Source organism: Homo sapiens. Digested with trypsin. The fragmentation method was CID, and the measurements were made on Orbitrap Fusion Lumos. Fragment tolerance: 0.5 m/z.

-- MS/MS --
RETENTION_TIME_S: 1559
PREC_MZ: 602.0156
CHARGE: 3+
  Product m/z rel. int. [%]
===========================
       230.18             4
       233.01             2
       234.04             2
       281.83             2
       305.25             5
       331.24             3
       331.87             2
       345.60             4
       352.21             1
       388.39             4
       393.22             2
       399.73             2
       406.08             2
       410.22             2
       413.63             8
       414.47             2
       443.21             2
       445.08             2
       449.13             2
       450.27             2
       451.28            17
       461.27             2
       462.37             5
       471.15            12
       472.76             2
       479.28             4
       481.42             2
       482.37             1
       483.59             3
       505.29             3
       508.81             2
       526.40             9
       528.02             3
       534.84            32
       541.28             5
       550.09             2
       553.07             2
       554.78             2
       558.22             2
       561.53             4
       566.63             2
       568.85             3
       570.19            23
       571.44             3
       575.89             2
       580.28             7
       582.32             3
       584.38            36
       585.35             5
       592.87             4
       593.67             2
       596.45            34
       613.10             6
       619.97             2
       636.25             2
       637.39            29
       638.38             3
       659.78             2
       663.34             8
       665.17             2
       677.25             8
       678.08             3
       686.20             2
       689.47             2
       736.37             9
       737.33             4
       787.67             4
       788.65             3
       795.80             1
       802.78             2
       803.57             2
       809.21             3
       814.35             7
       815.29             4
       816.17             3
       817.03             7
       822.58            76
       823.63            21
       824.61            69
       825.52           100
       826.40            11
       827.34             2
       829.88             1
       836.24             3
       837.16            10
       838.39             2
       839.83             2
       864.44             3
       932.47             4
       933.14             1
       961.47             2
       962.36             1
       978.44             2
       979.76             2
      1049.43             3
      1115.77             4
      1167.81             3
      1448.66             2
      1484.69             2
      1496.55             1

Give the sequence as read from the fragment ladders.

The neutral mass calculated from the precursor m/z 602.0156 and charge 3+ is 1803.025 Da.

Stepping through the y ions from the C-terminus, beginning from water plus a proton (19.018):
y1 451.28: +432.26 = K(+304.21)
y2 580.28: +129.00 = E
y3 637.39: +57.11 = G
y4 736.37: +98.98 = V
y5 864.44: +128.07 = Q
y6 978.44: +114.00 = N
Step from the final y ion to the whole peptide (MH+): 825.59 = a gap, not read here

b ions read from the N-terminal end; the starting point is a proton (1.007):
b1 461.27: +460.26 = R with the terminal +304.21
b3 689.47: +228.20 = a gap, perhaps D + L/I, or E + V, or M + P, or N + N

From b 689.47, y 978.44 and the neutral mass: 137.13 = H

That gives [TMTpro]-R[gap 228.20]HNQVGEK[TMTpro]; these steps do not settle the rest.

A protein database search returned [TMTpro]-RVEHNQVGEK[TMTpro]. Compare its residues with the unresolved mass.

228.20 = VE (calculated 228.111)
Whole peptide: calculated 1803.025 Da, measured 1803.025.

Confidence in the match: near certain
Fragment annotation:
m/z 584.38: b7 2+
m/z 534.84: b6 2+
m/z 637.39: y3
m/z 451.28: y1
m/z 471.15: b5 2+
m/z 736.37: y4
m/z 663.34: y9-H2O 2+
m/z 677.25: b9 2+
m/z 413.63: b4 2+
m/z 580.28: y2
m/z 737.33: y4 M+1
m/z 638.38: y3 M+1
m/z 864.44: y5
m/z 558.22: y7 2+
m/z 978.44: y6
m/z 961.47: y6-NH3
m/z 461.27: b1
m/z 689.47: b3
m/z 962.36: y6-NH3 M+1